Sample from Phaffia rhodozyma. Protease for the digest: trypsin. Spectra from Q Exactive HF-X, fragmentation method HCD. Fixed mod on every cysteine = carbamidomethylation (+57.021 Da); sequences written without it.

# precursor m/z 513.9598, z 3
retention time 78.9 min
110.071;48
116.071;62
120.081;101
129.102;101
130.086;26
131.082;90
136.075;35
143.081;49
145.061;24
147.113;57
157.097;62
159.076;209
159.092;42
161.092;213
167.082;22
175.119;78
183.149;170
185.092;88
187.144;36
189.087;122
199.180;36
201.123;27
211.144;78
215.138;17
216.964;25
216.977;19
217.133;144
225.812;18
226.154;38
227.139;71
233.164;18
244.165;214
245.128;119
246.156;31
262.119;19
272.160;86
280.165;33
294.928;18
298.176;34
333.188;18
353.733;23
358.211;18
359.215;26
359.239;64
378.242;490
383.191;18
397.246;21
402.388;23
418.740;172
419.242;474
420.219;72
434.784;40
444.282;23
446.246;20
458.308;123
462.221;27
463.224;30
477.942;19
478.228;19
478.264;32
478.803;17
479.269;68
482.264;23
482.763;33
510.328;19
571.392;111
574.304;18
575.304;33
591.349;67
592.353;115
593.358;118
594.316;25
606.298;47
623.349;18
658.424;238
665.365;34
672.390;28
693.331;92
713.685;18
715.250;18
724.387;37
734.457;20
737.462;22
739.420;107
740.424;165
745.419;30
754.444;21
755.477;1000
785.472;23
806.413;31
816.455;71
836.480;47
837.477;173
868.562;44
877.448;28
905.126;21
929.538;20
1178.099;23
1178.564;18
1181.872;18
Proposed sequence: LPPIK[+114.0429]ALSWSSAR
Chance of being right: 0.90
Mods: a diglycine remnant of ubiquitin on K5
Chemical formula: C70H114N20O19
Mass error: +0.4 ppm
Share of listed intensity explained: 10%
Bond coverage: 9 of 12
Species: Phaffia rhodozyma
Order not shown by the fragments: L1-P2, P3-K5
Ion assignments:
159.092	imm. W
175.119	y1
183.149	a2
211.144	b2
246.156	y2
333.188	y3
359.215	b6-NH3(2+)
420.219	y4
606.298	y5
665.365	y11(2+)
693.331	y6
734.457	b6
806.413	y7
877.448	y8